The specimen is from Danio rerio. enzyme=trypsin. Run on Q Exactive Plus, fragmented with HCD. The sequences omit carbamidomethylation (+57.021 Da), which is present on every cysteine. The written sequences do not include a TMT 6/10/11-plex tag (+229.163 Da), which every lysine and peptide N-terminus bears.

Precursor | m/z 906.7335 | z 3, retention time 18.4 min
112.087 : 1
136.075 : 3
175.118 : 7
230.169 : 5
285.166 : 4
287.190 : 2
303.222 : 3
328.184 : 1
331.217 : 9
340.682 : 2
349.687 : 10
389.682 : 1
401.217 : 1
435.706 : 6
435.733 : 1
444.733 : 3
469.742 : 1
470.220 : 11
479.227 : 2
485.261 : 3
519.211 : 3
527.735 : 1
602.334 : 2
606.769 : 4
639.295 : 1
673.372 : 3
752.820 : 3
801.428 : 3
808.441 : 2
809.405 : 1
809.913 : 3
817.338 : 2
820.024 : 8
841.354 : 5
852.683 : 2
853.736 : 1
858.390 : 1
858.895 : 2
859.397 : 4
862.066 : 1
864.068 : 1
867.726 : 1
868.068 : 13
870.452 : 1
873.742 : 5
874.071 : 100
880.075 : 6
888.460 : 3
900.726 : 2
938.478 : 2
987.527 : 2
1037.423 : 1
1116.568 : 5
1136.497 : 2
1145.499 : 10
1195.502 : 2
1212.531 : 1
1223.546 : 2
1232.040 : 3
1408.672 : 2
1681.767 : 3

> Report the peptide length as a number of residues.
It has 22 residues.

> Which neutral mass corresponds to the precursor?
Neutral mass: 2717.179 Da; formula: (m/z − 1.00728) × 3.

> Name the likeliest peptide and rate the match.
TPSSAQSVEYESADS(+79.97)GDETHRR
Match probability: 95%
Runners-up: none close

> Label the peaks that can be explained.
874.071 = parent-H3PO4+++; 470.220 = y8-H3PO4++; 1145.499 = b20-H3PO4++; 349.687 = y5++; 331.217 = b1; 175.118 = y1; 435.706 = y7++; 1116.568 = b9; 230.169 = cleaved tag; 606.769 = y11-H3PO4++; 285.166 = y4++; 752.820 = y13-H3PO4++; 303.222 = a1; 136.075 = imm. Y; 801.428 = b6; 519.211 = y8++; 673.372 = b5; 888.460 = b7; 1681.767 = b14; 340.682 = y5-H2O++; 987.527 = b8; 1223.546 = b21-H3PO4++; 1408.672 = b11; 900.726 = parent-H2O+++; 817.338 = y14-H3PO4++; 602.334 = b4; 112.087 = imm. R-NH3; 870.452 = b7-H2O; 527.735 = y9-H3PO4++; 1212.531 = y11-H3PO4